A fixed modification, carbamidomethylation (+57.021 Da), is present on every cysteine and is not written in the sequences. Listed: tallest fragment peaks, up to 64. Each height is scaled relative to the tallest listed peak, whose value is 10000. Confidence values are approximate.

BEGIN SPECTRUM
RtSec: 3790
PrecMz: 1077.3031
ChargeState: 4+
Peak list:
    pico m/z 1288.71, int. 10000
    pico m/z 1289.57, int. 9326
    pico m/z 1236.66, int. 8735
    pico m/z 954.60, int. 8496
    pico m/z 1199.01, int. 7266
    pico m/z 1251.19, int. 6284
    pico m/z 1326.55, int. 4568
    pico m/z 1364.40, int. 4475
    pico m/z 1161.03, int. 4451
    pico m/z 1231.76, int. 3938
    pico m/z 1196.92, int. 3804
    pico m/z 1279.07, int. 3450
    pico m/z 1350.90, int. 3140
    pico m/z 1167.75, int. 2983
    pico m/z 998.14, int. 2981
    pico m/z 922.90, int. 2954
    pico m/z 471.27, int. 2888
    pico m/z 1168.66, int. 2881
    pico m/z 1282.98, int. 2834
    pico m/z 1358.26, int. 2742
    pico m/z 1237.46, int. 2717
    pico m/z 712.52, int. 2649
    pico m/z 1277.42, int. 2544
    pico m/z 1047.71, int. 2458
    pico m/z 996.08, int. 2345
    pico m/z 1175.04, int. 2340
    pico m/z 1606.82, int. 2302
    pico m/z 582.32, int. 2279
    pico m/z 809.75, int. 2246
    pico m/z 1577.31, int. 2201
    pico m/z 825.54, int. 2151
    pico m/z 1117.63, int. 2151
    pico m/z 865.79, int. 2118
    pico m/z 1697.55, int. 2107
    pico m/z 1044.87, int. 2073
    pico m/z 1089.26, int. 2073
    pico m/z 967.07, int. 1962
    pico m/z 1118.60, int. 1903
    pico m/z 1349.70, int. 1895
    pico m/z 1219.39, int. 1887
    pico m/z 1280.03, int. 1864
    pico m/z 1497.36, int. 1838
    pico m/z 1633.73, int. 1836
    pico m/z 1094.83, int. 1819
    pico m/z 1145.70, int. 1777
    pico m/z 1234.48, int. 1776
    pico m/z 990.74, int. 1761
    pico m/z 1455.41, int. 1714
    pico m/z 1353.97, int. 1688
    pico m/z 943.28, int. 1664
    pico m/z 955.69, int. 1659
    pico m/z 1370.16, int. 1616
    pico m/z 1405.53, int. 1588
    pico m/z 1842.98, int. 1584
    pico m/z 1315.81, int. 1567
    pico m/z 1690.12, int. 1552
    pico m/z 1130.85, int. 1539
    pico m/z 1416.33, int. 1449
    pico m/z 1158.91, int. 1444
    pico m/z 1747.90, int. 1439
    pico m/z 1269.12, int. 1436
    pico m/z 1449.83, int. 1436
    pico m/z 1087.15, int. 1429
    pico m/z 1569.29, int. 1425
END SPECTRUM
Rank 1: NTLIIYLDKVSHSEDDCLAFKVHQYFN[Deamidated]VELIQPGAVK as its M+1 isotope
Estimated confidence: 0.80
Marked peaks:
| m/z | ion |
|---|---|
| 471.27 | y5 |
| 582.32 | y6-NH3 |
| 712.52 | y7 |
| 825.54 | y8 |
| 943.28 | b24³⁺ |
| 954.60 | y9 |
| 955.69 | y9 13C |
| 1094.83 | b19²⁺ |
| 1145.70 | a10 |
| 1161.03 | b29³⁺ |
| 1196.92 | y31³⁺ |
| 1199.01 | b30³⁺ |
| 1231.76 | y21²⁺ |
| 1236.66 | b31³⁺ |
| 1251.19 | y32³⁺ |
| 1279.07 | b32³⁺ |
| 1288.71 | y33³⁺ or y22²⁺ |
| 1315.81 | y12 |
| 1326.55 | y34³⁺ |
| 1364.40 | y35³⁺ |
| 1569.29 | b26²⁺ |
| 1606.82 | y14 |
| 1842.98 | y16 |

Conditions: The biological source of the sample is Homo sapiens. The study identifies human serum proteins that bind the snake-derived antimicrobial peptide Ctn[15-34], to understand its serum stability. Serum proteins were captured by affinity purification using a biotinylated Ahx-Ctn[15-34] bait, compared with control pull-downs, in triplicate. The proteins had been digested by trypsin. Instrument: LTQ Orbitrap Velos; fragmentation: CID. Fragment m/z values are accurate only to about 0.5.